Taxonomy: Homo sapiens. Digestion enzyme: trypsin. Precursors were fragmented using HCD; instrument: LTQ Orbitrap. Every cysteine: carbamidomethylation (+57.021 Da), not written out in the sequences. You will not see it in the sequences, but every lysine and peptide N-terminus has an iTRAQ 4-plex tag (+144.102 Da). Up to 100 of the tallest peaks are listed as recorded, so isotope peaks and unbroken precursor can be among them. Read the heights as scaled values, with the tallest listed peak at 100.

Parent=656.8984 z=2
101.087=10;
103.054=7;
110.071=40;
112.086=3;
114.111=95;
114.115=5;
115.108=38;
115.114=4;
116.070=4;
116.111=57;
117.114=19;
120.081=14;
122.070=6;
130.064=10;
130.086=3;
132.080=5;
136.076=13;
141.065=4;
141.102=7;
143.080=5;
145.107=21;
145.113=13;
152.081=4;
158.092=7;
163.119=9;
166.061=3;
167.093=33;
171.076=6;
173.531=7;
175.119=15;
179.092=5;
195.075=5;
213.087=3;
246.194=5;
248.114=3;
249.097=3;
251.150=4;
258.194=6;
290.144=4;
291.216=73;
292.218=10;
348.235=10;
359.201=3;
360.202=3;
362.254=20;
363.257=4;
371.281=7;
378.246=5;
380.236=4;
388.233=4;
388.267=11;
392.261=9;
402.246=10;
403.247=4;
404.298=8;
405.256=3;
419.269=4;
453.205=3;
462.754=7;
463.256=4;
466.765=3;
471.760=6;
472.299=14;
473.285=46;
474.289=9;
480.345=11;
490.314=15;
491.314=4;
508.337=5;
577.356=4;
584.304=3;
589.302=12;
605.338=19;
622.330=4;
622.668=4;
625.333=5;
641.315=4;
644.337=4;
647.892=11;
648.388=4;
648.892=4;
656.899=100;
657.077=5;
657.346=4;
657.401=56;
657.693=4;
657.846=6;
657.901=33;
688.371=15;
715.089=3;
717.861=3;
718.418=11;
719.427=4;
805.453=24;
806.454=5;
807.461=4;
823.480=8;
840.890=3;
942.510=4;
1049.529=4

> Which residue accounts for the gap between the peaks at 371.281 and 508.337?
The distance between the peaks is 137.056, which fits the residue mass of histidine (H), 137.059.

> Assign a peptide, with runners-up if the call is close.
{"LLHSLDQAK": "99%"}

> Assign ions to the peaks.
110.07,imm. H
114.11,reporter ion
114.12,reporter ion
115.11,reporter ion
115.11,reporter ion
116.11,reporter ion
117.11,reporter ion
251.15,internal LH
258.19,b1+
291.22,y1+
292.22,y1+ isotope
362.25,y2+
363.26,y2+ isotope
371.28,b2+
462.75,y7-H2O++
463.26,y7-H2O++ isotope
471.76,y7++
472.30,y3-H2O+
473.29,y3-NH3+
474.29,y3-NH3+ isotope
480.35,a3+
490.31,y3+
491.31,y3+ isotope
508.34,b3+
577.36,b4-H2O+
605.34,y4+
647.89,p-H2O++
656.90,p++
657.40,p++ isotope
657.90,p++ 2nd isotope
718.42,y5+
719.43,y5+ isotope
805.45,y6+
806.45,y6+ isotope
807.46,y6+ 2nd isotope
823.48,b6+
942.51,y7+

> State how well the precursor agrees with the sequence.
Since the calculated m/z is 656.8950, the error works out to +5.2 ppm.

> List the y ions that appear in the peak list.
y1, y2, y3, y4, y5, y6 and y7.

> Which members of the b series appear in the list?
b1, b2, b3 and b6.

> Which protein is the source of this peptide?
Laminin subunit alpha-5 (LAMA5, O15230), residues 2443 to 2451.